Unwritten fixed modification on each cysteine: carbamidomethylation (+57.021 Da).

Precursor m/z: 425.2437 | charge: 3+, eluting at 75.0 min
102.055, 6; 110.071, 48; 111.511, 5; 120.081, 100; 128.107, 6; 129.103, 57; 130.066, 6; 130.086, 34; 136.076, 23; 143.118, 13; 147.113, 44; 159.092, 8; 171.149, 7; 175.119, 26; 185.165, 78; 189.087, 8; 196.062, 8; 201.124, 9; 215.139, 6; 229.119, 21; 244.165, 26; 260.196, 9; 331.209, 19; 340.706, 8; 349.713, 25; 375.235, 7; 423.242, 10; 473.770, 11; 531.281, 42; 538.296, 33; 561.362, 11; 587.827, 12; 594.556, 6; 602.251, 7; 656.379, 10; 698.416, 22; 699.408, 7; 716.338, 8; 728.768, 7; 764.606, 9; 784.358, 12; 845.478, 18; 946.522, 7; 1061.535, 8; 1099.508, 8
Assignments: 147.113 (y1+ +K), 260.196 (y2+ +L), 561.362 (y5+ +TLS), 698.416 (y6+ +H), 349.713 (y6++), 845.478 (y7+ +F), 423.242 (y7++), 946.522 (y8+ +T), 473.770 (y8++), 531.281 (y9++ +D), 587.827 (y10++ +I), 129.103 (y1-H2O+), 130.086 (y1-NH3+), 340.706 (y6-H2O++), 185.165 (a2+), 201.124 (int(LS)), 215.139 (int(TL)), 229.119 (int(ID)), 110.071 (imm H), 120.081 (imm F)
Leading candidate: VIDTFHTLSLK - secure
Calculated monoisotopic mass: 1272.7078 Da; Backbone bonds with an ion: 8 of 10; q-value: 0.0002; Source protein: Telomere-associated protein RIF1 (Rif1, Q6PR54); Protein positions: 807-817; Organism: Mus musculus; Residues the ladder does not order: T7-S9

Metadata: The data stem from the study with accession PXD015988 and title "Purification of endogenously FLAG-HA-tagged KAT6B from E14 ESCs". Sample organism: Mus musculus. The peptides result from digestion with trypsin. Spectra were acquired by HCD fragmentation; the instrument was Orbitrap Fusion Lumos.